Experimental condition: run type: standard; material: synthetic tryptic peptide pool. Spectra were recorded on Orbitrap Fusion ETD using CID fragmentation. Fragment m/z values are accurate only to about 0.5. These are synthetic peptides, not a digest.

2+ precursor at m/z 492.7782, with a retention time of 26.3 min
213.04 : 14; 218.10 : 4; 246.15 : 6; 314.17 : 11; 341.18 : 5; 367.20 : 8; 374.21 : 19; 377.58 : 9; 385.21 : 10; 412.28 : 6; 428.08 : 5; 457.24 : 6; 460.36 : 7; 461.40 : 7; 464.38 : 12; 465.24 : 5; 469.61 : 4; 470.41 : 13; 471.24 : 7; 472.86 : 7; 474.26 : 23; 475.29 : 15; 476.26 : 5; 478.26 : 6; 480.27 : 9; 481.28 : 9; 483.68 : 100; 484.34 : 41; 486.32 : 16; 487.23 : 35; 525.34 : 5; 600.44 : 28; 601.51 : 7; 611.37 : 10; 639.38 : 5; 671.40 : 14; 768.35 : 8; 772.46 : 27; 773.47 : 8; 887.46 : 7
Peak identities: 246.15 = y2; 374.21 = y3; 487.23 = y4; 600.44 = y5; 671.40 = y6; 772.46 = y7; 887.46 = y8; 213.04 = b2; 314.17 = b3; 385.21 = b4; 611.37 = b6; 367.20 = b4-H2O; 480.27 = b5-H2O; 483.68 = prec-H2O²⁺; 601.51 = y5+i; 773.47 = y7+i
Ranked matches:
1. PDTALLQAR (0.99)
PTMs: none
Elemental formula: C42H73N13O14
Calculated monoisotopic mass: 983.5400 Da
Matched intensity: 58%
Neutral mass: 983.542 Da
Termini: one end was not made by the enzyme
Residues the ladder does not order: A8-R9